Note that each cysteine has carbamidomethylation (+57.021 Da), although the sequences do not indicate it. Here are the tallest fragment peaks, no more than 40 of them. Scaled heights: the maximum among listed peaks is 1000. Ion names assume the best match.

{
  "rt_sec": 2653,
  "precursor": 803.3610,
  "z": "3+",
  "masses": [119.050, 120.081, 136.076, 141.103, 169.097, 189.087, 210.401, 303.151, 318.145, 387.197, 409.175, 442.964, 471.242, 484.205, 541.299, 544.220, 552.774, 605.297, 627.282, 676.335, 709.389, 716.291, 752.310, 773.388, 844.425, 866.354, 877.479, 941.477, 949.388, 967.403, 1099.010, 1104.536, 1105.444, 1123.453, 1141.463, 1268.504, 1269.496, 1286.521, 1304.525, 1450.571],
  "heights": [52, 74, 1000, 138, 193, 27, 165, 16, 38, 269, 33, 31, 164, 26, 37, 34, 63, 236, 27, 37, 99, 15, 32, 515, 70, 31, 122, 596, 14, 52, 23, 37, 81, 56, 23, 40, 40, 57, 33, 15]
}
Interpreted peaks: y3+ 409.175, y5+ 605.297, y5++ 303.151, y6+ 676.335, y7+ 773.388, y7++ 387.197, y8+ 844.425, y9+ 941.477, y9++ 471.242, y10+ 1104.536, y10++ 552.774, b2+ 189.087, b7+ 752.310, b8+ 866.354, b9+ 967.403, b11+ 1141.463, b12+ 1304.525, y5-CH4SO+ 541.299, y7-CH4SO+ 709.389, y9-CH4SO+ 877.479, b3-H2O+ 318.145, b9-H2O+ 949.388, b11-H2O+ 1123.453, b12-H2O+ 1286.521, b13-NH3+ 1450.571, internal PA-CO 141.103, internal PA 169.097, internal PAPVM(+15.99)D 627.282, immonium F 120.081, immonium Y 136.076
Top candidate: STFSEEANTSSYYPAPAPVM(+15.99)DK
P(correct): 99%
Modifications: oxidation on M20
Molecular formula: C105H154N24O39S
Precursor mass error: +3.6 ppm
Explained intensity: 89%
From protein: BEN domain-containing protein 5 (BEND5, Q7L4P6)
Precursor neutral mass: 2407.061 Da

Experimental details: The sample is from Homo sapiens. Recorded for this sample: strain: U2OS; material: cells; method: Q Exactive HF; fraction: F2. The proteins underwent trypsin digestion. For these spectra the fragmentation method was HCD.